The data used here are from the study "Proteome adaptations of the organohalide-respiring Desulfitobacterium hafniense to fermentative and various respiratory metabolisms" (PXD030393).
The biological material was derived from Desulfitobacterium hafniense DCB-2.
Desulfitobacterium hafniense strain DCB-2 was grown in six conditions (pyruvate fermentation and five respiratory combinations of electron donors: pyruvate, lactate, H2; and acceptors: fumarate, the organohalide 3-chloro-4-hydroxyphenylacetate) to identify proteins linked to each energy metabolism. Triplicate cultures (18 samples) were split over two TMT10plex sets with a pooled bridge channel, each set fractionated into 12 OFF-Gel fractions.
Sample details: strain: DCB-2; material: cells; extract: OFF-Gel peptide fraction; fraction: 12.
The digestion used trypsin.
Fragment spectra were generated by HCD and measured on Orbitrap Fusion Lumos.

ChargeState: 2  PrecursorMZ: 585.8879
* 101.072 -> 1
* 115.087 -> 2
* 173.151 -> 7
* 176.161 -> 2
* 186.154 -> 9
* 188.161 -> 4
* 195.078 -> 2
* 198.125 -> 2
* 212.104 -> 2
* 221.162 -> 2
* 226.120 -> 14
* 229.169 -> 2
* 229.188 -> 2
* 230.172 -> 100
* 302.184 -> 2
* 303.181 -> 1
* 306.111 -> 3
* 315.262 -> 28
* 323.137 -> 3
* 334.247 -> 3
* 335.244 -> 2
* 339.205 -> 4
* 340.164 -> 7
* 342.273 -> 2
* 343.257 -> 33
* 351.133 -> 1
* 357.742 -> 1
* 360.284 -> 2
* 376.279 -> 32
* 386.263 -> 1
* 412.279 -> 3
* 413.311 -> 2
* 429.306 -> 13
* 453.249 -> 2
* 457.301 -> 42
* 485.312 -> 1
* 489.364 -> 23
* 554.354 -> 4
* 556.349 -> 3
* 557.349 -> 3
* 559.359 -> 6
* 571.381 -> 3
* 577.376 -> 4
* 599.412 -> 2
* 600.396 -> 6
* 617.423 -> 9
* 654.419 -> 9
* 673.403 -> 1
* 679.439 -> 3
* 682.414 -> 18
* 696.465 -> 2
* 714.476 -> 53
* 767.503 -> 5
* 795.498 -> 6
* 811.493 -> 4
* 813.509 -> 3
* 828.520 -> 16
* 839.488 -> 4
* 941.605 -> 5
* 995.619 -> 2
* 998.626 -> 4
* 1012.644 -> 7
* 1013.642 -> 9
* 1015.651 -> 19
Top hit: [TMT6plex]-VGAPQLK[TMT6plex] (low)
Precursor neutral mass: 1169.761 Da
Annotation: 101.072: imm. Q | 226.120: internal GAP | 230.172: whole tag | 339.205: internal PQL | 357.742: y4^2+ | 376.279: y1 | 386.263: b2 | 429.306: a3 | 457.301: b3 | 489.364: y2 | 554.354: b4 | 577.376: precursor-NH3^2+ | 599.412: y3-H2O | 600.396: y3-NH3 | 617.423: y3 | 654.419: a5 | 682.414: b5 | 696.465: y4-H2O | 714.476: y4 | 767.503: a6 | 795.498: b6